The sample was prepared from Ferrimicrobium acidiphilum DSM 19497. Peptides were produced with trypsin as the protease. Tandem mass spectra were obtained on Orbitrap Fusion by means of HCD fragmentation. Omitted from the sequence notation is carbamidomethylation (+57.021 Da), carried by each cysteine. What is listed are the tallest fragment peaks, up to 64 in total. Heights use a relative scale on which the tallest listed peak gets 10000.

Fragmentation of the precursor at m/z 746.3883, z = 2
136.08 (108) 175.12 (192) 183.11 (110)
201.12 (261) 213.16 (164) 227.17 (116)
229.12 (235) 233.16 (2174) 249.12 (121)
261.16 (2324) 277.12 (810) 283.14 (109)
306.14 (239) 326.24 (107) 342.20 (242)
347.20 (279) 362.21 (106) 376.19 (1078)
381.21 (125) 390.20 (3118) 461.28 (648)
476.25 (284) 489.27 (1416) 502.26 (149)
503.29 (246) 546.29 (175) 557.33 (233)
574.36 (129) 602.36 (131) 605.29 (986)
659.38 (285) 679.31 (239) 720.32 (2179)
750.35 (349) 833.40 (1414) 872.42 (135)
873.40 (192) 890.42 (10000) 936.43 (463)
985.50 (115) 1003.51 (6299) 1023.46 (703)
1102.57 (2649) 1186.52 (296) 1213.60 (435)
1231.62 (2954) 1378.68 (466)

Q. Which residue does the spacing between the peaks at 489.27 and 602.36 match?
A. A gap of 113.09 fits leucine or isoleucine (L/I), residue mass 113.08.

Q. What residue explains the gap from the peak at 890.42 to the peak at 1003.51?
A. Gap of 113.09 observed, consistent with residue mass 113.08 for leucine or isoleucine (L/I).

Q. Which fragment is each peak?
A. y1 +R 175.12, y3 +TA 347.20, y4 +E 476.25, y5 +E 605.29, y6 +D 720.32, y7 +I 833.40, y8 +G 890.42, y9 +L 1003.51, y9²⁺ 502.26, y10 +V 1102.57, y11 +E 1231.62, y12 +F 1378.68, b2 +IF 261.16, b3 +E 390.20, b4 +V 489.27, b5 +L 602.36, b6 +G 659.38, y8-H2O 872.42, y8-NH3 873.40, y9-H2O 985.50, y11-H2O 1213.60, a2 233.16, a3 362.21, a4 461.28, a5 574.36, internal EV-CO 201.12, internal VL 213.16, internal EV 229.12, internal FE-CO 249.12, internal FE 277.12, internal EVL 342.20, internal FEV 376.19

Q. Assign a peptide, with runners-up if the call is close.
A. IFEVLGIDEETAR
Estimated confidence: 99%
Likely also present: SAFYSWASNMEAK, 2+, precursor 746.33. Ions: b3 306.14, y6 679.31, y7 750.35, y8 936.43, y9 1023.46, y10 1186.52